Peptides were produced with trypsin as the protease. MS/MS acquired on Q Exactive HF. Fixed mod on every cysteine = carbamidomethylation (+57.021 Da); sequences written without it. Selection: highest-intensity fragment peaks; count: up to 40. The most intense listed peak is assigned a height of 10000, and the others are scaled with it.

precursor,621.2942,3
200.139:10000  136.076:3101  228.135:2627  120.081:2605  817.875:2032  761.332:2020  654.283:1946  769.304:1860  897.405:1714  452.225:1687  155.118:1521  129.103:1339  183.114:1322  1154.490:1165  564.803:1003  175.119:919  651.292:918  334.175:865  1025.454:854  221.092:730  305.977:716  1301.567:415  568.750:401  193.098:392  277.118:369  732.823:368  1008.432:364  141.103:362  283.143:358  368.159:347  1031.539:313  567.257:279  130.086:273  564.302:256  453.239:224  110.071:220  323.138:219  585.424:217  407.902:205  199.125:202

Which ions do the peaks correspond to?
200.139 a2; 136.076 Y immonium; 228.135 b2; 120.081 F immonium; 817.875 y13(2+); 761.332 y12(2+); 654.283 y5; 769.304 y6; 897.405 y7; 452.225 y3; 1154.490 y9; 175.119 y1; 651.292 y10(2+); 334.175 IGY internal; 1025.454 y8; 221.092 GY internal; 1301.567 y10; 568.750 y9-H2O(2+); 193.098 GY-CO internal; 277.118 FE internal; 732.823 y11(2+); 1008.432 y8-NH3; 368.159 GYF internal; 567.257 y4

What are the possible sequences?
NIIGYFEQKDSDNYR, probability 99%

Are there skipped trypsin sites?
After K9; 1 in total.

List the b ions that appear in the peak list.
b2.